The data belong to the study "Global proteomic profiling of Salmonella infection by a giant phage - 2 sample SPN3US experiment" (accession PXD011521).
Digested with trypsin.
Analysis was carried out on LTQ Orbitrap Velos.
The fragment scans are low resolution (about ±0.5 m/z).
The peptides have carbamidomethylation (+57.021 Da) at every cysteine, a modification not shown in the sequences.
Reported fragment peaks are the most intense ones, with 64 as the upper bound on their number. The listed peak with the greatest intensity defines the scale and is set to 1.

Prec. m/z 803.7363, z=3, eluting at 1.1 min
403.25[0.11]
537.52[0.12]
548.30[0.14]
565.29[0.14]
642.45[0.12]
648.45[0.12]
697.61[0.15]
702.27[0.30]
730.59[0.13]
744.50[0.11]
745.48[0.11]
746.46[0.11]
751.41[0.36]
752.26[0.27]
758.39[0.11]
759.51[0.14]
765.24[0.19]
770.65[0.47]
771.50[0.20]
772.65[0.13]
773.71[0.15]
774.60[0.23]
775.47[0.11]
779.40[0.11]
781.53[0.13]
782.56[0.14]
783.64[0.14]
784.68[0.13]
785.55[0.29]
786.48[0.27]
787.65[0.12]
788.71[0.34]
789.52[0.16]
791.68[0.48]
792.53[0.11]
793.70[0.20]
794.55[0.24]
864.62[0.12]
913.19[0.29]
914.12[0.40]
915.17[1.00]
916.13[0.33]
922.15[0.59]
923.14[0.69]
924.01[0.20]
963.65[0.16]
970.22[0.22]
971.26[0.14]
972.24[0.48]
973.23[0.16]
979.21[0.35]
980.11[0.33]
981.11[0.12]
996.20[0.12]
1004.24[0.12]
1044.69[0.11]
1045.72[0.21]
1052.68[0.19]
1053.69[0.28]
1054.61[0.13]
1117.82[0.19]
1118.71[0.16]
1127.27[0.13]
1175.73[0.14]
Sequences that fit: unidentified
Precursor neutral mass: 2408.187 Da